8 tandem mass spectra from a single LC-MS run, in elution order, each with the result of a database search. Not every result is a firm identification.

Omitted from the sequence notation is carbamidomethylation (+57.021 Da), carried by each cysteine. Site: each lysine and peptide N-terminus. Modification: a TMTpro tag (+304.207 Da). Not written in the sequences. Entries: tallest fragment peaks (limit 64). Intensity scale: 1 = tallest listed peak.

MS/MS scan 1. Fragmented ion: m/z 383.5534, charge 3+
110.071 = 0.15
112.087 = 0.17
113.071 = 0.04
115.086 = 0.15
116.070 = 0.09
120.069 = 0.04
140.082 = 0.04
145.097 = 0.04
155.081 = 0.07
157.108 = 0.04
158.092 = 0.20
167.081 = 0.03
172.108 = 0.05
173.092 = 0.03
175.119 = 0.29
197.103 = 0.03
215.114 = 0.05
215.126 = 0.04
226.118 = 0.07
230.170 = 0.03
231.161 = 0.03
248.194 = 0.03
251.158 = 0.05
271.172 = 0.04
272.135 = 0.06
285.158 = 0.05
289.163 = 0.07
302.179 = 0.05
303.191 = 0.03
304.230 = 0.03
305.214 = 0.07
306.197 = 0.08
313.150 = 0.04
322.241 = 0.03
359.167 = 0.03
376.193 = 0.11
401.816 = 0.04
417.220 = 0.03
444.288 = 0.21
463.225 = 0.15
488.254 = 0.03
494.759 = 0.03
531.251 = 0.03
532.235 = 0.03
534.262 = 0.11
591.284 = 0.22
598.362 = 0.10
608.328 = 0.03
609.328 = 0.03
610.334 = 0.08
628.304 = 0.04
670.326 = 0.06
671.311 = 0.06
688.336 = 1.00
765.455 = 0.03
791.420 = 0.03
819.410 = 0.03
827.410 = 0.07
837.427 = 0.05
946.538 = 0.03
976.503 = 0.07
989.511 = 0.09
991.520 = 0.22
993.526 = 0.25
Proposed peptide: RPGASSGGR [99%]
Calculated mass: 1147.6383 Da
Protein match: Transmembrane protein 214 (Tmem214, Q8BM55)
Protein positions: 19-27
Labelled peaks: 175.119 is y1 +R; 289.163 is y3 +GG; 376.193 is y4 +S; 463.225 is y5 +S; 534.262 is y6 +A; 591.284 is y7 +G; 688.336 is y8 +P; 231.161 is b1++ +R; 157.108 is y1-H2O; 158.092 is y1-NH3; 215.114 is y2-NH3; 272.135 is y3-NH3; 359.167 is y4-NH3; 670.326 is y8-H2O; 671.311 is y8-NH3; 271.172 is b2-NH3++; 598.362 is b3-NH3; 155.081 is internal PG; 226.118 is internal PGA; 313.150 is internal PGAS; 112.087 is R-NH3 immonium; 305.214 is whole tag

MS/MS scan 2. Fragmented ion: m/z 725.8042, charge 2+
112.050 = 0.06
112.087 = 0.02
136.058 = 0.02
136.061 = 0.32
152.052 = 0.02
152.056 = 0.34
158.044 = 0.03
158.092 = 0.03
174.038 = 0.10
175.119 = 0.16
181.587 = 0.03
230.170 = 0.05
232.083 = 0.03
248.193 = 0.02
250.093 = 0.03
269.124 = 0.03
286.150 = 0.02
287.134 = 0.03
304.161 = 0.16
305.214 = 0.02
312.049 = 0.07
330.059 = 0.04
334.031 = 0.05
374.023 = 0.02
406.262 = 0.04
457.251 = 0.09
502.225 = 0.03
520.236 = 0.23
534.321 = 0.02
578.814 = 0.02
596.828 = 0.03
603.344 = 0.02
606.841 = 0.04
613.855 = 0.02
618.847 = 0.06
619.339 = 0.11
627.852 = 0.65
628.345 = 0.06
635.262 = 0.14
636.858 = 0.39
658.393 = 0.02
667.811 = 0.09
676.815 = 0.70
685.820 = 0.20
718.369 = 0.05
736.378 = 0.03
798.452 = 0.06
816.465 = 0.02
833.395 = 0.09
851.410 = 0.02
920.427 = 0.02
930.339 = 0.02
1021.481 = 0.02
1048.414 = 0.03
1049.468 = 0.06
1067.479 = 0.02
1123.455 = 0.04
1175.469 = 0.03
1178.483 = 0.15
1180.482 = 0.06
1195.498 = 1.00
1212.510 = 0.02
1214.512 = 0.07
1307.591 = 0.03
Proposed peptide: TQS[Phospho]DDSEER [99%]
Calculated mass: 1449.5945 Da
Protein match: DDB1- and CUL4-associated factor 5 (Dcaf5, Q80T85)
Protein positions: 819-827
Labelled peaks: 175.119 is y1 +R; 304.161 is y2 +E; 520.236 is y4 +SE; 635.262 is y5 +D; 406.262 is b1 +T; 534.321 is b2 +Q; 158.092 is y1-NH3; 286.150 is y2-H2O; 287.134 is y2-NH3; 502.225 is y4-H2O; 603.344 is b3-H3PO4; 718.369 is b4-H3PO4; 833.395 is b5-H3PO4; 920.427 is b6-H3PO4; 1049.468 is b7-H3PO4; 676.815 is p-H3PO4++; 112.087 is R-NH3 immonium; 305.214 is whole tag

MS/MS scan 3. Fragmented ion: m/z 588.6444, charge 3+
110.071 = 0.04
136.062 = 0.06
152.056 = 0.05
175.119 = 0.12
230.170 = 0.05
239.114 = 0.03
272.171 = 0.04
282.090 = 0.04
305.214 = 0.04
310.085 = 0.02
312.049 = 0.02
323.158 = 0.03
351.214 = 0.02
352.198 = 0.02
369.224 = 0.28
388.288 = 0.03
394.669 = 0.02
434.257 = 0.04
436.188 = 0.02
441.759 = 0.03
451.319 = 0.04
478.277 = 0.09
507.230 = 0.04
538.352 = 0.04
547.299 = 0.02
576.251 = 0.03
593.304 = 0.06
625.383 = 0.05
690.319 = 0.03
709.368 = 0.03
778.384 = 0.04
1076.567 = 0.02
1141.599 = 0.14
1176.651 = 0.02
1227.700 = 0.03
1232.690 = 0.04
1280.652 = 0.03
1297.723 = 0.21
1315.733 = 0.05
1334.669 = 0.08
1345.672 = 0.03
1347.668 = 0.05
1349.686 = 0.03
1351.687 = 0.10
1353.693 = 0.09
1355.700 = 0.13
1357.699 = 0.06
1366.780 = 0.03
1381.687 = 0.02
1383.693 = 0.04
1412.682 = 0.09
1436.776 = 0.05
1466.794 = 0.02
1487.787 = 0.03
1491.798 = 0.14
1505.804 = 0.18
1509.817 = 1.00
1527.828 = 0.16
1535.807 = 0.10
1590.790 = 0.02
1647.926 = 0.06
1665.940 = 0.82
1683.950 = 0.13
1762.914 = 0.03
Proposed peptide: ESTSSKS[Phospho]PPR [75%]; or ESTSS[Phospho]KSPPR [15%]
Protein match: General transcription factor II-I (Gtf2i, Q9ESZ8)
Protein positions: 817-826
Labelled peaks, assuming the first: 175.119 is y1 +R; 272.171 is y2 +P; 369.224 is y3 +P; 434.257 is b1 +E; 709.368 is b4 +STS; 351.214 is y3-H2O; 352.198 is y3-NH3; 1232.690 is y9-H3PO4; 778.384 is b5-H2O; 1297.723 is b7-H3PO4; 305.214 is whole tag

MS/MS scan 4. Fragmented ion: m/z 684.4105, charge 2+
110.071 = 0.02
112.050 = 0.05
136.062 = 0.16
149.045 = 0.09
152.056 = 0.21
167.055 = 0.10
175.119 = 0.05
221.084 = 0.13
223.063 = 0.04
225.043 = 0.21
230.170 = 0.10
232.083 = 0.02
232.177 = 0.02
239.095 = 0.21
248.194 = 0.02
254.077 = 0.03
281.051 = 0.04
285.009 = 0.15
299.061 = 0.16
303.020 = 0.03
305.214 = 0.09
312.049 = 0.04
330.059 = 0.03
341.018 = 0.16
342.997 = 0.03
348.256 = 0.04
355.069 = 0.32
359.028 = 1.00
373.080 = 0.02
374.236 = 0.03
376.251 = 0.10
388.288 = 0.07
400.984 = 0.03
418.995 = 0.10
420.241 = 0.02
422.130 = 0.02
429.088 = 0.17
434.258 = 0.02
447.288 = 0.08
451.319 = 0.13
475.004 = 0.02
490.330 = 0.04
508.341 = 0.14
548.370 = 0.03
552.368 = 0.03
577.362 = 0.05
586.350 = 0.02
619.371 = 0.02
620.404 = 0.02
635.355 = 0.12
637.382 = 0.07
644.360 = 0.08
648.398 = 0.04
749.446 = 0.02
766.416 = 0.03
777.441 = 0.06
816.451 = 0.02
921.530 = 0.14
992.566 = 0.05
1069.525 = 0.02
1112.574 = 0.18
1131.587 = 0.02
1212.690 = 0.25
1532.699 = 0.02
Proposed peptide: AAPGSQTK [90%]
Calculated mass: 1366.8066 Da
Protein match: Craniofacial development protein 1 (Cfdp1, O88271)
Protein positions: 123-130
Labelled peaks: 451.319 is y1 +K; 552.368 is y2 +T; 921.530 is y6; 992.566 is y7 +A; 376.251 is b1 +A; 447.288 is b2 +A; 816.451 is b6; 749.446 is y4-H2O; 348.256 is a1; 305.214 is whole tag

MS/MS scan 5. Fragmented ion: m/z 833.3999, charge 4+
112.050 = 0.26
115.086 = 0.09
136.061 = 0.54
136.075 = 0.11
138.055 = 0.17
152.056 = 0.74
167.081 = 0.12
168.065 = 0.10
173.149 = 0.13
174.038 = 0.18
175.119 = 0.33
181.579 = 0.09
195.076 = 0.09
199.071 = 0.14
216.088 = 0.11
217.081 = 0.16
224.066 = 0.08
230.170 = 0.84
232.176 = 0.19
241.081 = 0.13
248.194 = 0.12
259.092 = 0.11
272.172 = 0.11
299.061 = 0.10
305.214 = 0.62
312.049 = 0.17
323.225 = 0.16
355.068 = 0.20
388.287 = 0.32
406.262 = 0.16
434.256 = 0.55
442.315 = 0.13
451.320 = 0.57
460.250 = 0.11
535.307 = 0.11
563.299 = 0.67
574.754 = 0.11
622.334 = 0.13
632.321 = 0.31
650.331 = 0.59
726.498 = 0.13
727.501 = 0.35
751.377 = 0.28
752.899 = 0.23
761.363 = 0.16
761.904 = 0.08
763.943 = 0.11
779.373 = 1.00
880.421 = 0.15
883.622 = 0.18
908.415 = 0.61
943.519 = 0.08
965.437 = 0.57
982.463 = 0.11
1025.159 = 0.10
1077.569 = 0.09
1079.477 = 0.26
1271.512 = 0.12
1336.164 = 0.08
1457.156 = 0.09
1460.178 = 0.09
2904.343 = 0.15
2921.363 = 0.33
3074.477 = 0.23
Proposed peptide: EESEEGNS[Phospho]AESAAEERDQDKK [70%]; or EESEEGNSAES[Phospho]AAEERDQDKK [25%]
Protein match: DNA (cytosine-5)-methyltransferase 1 (Dnmt1, P13864)
Protein positions: 180-200
Labelled peaks, assuming the first: 451.320 is y1 +K; 883.622 is y2 +K; 442.315 is y2++; 763.943 is y7++; 751.377 is y14+++; 434.256 is b1 +E; 563.299 is b2 +E; 650.331 is b3 +S; 779.373 is b4 +E; 908.415 is b5 +E; 965.437 is b6 +G; 1079.477 is b7 +N; 1077.569 is y14-H3PO4++; 632.321 is b3-H2O; 761.363 is b4-H2O; 406.262 is a1; 535.307 is a2; 622.334 is a3; 880.421 is a5; 199.071 is internal ES-H2O; 217.081 is internal ES; 241.081 is internal EE-H2O; 259.092 is internal EE; 305.214 is whole tag

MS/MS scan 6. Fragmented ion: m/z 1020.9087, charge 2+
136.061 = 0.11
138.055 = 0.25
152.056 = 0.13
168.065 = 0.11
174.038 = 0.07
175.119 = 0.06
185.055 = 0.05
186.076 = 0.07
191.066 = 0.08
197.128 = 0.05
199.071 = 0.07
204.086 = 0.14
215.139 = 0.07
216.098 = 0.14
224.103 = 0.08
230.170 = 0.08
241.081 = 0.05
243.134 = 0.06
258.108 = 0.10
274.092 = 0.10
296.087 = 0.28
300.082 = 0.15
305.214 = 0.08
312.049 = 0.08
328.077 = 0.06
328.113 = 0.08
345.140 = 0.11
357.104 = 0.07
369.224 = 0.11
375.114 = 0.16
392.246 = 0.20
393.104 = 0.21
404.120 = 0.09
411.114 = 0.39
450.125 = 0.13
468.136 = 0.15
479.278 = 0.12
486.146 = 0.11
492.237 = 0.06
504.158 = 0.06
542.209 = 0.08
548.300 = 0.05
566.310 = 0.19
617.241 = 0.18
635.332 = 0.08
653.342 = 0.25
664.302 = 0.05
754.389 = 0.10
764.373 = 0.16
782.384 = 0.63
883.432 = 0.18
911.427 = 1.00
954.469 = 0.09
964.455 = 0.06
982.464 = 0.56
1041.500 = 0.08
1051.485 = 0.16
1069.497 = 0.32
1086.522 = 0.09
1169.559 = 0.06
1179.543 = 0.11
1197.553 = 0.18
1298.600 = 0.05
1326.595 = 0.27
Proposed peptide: SSSSEEASQELES[Phospho]DDG [99%]
Calculated mass: 2039.8017 Da
Protein match: PTB-containing, cubilin and LRP1-interacting protein (Pid1, Q3UBG2)
Protein positions: 202-217
Labelled peaks: 191.066 is y2 +DG; 392.246 is b1 +S; 479.278 is b2 +S; 566.310 is b3 +S; 653.342 is b4 +S; 782.384 is b5 +E; 911.427 is b6 +E; 982.464 is b7 +A; 1069.497 is b8 +S; 1197.553 is b9 +Q; 1326.595 is b10 +E; 375.114 is y4-H3PO4; 504.158 is y5-H3PO4; 617.241 is y6-H3PO4; 548.300 is b3-H2O; 635.332 is b4-H2O; 764.373 is b5-H2O; 964.455 is b7-H2O; 1051.485 is b8-H2O; 1179.543 is b9-H2O; 754.389 is a5; 883.432 is a6; 954.469 is a7; 1041.500 is a8; 1169.559 is a9; 1298.600 is a10; 215.139 is internal EL-CO; 216.098 is internal SQ; 243.134 is internal EL; 258.108 is internal QE; 345.140 is internal SQE; 305.214 is whole tag

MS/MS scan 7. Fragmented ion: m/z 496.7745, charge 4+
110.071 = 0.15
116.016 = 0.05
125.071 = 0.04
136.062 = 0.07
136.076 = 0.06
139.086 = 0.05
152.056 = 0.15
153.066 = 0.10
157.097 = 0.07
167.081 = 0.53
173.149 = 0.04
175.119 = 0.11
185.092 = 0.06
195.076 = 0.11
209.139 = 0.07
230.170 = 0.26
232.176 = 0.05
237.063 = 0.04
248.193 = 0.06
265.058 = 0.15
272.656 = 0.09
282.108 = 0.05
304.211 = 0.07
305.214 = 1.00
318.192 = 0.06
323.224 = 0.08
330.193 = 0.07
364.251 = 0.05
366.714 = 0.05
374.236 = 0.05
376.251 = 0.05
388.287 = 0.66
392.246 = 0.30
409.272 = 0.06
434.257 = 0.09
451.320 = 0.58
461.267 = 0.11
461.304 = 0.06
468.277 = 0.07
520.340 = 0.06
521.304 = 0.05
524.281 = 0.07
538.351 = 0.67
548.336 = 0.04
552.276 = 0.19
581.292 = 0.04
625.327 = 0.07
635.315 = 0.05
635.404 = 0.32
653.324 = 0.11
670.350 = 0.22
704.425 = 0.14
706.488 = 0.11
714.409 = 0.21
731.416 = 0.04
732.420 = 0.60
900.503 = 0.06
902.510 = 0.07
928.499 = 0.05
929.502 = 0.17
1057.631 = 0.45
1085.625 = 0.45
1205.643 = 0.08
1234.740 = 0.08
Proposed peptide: SCTKPS[Phospho]PSK [99%]
Calculated mass: 1983.0682 Da
Protein match: Anillin (Anln, Q8K298)
Protein positions: 61-69
Labelled peaks: 451.320 is y1 +K; 538.351 is y2 +S; 635.404 is y3 +P; 392.246 is b1 +S; 552.276 is b2 +C; 653.324 is b3 +T; 1085.625 is b4 +K; 520.340 is y2-H2O; 704.425 is y4-H3PO4; 635.315 is b3-H2O; 364.251 is a1; 524.281 is a2; 625.327 is a3; 1057.631 is a4; 305.214 is whole tag

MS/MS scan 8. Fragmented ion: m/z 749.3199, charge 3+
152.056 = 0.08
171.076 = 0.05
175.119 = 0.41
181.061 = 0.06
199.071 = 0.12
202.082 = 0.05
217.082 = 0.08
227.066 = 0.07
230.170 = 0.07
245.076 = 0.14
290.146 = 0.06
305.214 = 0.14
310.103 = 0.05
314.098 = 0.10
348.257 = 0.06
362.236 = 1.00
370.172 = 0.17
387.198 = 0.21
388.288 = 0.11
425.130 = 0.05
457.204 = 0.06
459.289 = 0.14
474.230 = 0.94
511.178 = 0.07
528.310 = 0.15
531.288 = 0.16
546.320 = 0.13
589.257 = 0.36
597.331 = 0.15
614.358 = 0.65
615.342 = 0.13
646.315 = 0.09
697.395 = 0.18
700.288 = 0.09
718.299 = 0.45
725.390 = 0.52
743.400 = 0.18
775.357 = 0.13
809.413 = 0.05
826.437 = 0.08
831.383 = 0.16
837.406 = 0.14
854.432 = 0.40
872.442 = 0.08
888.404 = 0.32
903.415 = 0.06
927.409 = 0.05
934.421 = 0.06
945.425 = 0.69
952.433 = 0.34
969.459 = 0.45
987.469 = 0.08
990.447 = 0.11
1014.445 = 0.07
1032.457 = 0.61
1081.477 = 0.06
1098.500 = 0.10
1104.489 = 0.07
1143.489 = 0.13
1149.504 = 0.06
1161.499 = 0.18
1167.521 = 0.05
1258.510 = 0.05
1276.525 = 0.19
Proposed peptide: GPSS[Phospho]QEDESGGLEDSPDR [95%]
Calculated mass: 2244.9344 Da
Protein match: Band 4.1-like protein 1 (Epb41l1, Q9Z2H5)
Protein positions: 663-680
Labelled peaks: 175.119 is y1 +R; 290.146 is y2 +D; 387.198 is y3 +P; 474.230 is y4 +S; 589.257 is y5 +D; 718.299 is y6 +E; 831.383 is y7 +L; 888.404 is y8 +G; 945.425 is y9 +G; 1032.457 is y10 +S; 1161.499 is y11 +E; 1276.525 is y12 +D; 362.236 is b1 +G; 459.289 is b2 +P; 546.320 is b3 +S; 370.172 is y3-NH3; 457.204 is y4-NH3; 700.288 is y6-H2O; 927.409 is y9-H2O; 1014.445 is y10-H2O; 1143.489 is y11-H2O; 1258.510 is y12-H2O; 528.310 is b3-H2O; 615.342 is b4-H3PO4; 743.400 is b5-H3PO4; 872.442 is b6-H3PO4; 987.469 is b7-H3PO4; 199.071 is internal ES-H2O; 202.082 is internal SGG; 217.082 is internal ES; 227.066 is internal ED-H2O; 245.076 is internal ED; 305.214 is whole tag

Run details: The material is from Mus musculus. Recorded for this sample: material: chondrocytes; extract: phosphopeptide enriched (Fe-NTA); fraction: 07. Digest: trypsin. Measurements were performed with Orbitrap Fusion Lumos as the instrument.